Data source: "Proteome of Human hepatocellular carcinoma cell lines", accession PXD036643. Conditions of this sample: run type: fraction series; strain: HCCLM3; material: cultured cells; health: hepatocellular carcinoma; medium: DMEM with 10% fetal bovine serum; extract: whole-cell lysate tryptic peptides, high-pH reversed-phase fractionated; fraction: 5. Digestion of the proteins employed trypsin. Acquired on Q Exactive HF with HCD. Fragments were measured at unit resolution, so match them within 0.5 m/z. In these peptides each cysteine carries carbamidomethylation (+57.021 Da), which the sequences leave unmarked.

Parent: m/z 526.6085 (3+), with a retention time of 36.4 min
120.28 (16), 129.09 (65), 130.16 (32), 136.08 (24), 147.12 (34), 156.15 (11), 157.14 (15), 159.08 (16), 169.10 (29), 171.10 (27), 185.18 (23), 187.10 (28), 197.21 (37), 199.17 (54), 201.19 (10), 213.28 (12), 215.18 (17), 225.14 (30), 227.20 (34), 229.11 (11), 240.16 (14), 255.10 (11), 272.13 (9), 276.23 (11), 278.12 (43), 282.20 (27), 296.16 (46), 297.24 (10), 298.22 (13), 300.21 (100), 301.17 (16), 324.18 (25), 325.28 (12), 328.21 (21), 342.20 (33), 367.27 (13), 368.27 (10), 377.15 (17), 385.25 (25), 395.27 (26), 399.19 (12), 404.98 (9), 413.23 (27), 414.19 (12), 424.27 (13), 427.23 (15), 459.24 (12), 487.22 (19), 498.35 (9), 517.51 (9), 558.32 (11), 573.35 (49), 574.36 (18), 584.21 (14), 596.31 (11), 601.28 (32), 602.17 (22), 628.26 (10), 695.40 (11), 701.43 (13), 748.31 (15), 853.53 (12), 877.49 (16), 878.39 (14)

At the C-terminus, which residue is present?
K, that is, lysine.

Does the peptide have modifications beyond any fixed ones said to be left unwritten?
No modification to report.

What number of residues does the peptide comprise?
The peptide is 13 residues long.

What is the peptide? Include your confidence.
#1 HSVYNFEKPVVMK [high]

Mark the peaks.
y1-H2O	129.09
immonium Y	136.08
y1	147.12
a2	197.21
b2	225.14
y2	278.12
a3	296.16
b3	324.18
y3	377.15
y4-NH3 or a4	459.24
b4	487.22
y5	573.35
y5 M+1	574.36
b5-NH3	584.21
b5 or b10²⁺	601.28
y6	701.43
b6	748.31

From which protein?
Origin recognition complex subunit 4 (ORC4, O43929), residues 362 to 374.

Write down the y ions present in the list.
y1, y2, y3, y5 and y6.